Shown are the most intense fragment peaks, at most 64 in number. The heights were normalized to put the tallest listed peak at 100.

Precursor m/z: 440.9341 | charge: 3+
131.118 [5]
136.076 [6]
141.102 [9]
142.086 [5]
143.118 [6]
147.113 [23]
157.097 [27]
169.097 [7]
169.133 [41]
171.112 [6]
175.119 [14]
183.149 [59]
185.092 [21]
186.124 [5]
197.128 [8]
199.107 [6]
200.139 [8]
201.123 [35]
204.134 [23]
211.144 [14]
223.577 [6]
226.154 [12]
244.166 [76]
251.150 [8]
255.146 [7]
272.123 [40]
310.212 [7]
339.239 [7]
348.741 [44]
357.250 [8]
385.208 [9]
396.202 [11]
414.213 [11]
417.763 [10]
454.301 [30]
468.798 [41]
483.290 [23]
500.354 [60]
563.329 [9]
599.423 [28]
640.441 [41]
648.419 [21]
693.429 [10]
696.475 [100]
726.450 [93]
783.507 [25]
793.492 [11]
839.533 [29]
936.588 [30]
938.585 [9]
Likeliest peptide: (+57.02)-VDIPISGKPLPK (confidence 85%)
PTMs: carbamidomethylation on the N-terminus; Chemical formula: C61H105N15O17; Explained intensity: 39%; Bonds covered: 9 of 11; Protein match: Titin (Ttn, A2ASS6); Protein positions: 28285-28296; Neutral mass: 1319.780 Da
Peak annotations: 726.450 y(7) | 244.166 y(2) | 468.798 y(9)^2 | 272.123 b(2) | 936.588 y(9) | 454.301 y(4) | 839.533 y(8) | 157.097 b(1) | 147.113 y(1) | 483.290 int. PISGK | 226.154 y(2)-18 | 385.208 b(3) | 357.250 y(3) | 339.239 y(3)-18

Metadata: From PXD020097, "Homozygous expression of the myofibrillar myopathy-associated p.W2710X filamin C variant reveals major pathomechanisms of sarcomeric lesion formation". Species of origin: Mus musculus. Conditions of this sample: material: soleus muscle fiber sarcoplasm, laser-microdissected; extract: tryptic digest. The peptides result from digestion with trypsin. Acquisition instrument: Q Exactive.